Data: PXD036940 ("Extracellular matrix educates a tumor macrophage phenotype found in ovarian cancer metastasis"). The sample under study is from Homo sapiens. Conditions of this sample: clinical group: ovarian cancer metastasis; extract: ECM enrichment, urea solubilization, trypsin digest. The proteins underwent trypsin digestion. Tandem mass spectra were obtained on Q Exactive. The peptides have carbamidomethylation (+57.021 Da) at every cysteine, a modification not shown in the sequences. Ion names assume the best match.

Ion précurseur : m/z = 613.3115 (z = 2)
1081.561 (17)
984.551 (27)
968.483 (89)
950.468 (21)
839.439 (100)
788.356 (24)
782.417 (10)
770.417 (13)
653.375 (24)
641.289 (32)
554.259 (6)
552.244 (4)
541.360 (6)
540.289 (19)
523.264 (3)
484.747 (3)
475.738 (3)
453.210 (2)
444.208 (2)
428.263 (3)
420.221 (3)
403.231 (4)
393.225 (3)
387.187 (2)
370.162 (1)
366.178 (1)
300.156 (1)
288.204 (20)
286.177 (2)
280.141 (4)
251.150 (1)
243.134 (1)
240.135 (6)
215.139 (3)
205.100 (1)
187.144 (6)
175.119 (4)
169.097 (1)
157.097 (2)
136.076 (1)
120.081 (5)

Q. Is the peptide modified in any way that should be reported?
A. Yes, the following: carbamylation on the N-terminus.

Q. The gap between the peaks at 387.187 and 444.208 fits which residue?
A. The step is 57.021; glycine (G) has residue mass 57.021 and matches it.

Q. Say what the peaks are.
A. 175.12 = y1; 288.20 = y2; 403.23 = y3; 540.29 = y4; 653.38 = y5; 782.42 = y6; 839.44 = y7; 420.22 = y7(2+); 968.48 = y8; 484.75 = y8(2+); 1081.56 = y9; 387.19 = b3; 444.21 = b4; 523.26 = y4-17; 950.47 = y8-18; 475.74 = y8-18(2+); 240.14 = b2-18; 215.14 = int LE-28; 243.13 = int LE; 251.15 = int LH; 300.16 = int LEG; 366.18 = int LHD

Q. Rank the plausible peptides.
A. [Carbamyl]-TLEGELHDLR (85%)

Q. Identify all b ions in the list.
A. b3 and b4.